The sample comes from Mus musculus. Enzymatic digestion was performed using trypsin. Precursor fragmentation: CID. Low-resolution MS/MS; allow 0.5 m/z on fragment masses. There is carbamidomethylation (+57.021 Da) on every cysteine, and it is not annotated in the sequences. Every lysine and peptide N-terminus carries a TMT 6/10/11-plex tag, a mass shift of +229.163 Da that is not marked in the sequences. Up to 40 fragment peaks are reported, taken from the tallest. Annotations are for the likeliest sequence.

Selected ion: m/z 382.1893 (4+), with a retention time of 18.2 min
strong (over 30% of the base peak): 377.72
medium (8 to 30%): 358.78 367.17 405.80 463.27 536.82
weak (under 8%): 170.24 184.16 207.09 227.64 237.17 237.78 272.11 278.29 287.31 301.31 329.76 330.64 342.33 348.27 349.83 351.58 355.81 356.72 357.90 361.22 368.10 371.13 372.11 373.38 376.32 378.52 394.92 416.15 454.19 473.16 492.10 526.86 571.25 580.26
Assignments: 376.32 y3 +NSR | 348.27 y5²⁺ +RY | 405.80 y6²⁺ +D | 463.27 y7²⁺ +D | 536.82 y8²⁺ +F | 580.26 y9²⁺ +S | 367.17 b1 +H | 358.78 b4²⁺ +SFD | 377.72 prec-H2O⁴⁺ | 368.10 b1 13C
Peptide call: HSFDDRYNSR
Match probability: 99%
Modified residues: only the fixed ones
Formula: C62[13C]4H97N20[15N]O21
Explained intensity: 72%
Backbone bonds with an ion: 6 of 9
Species: Mus musculus
Residues whose order the peaks leave open: R6-Y7, N8-R10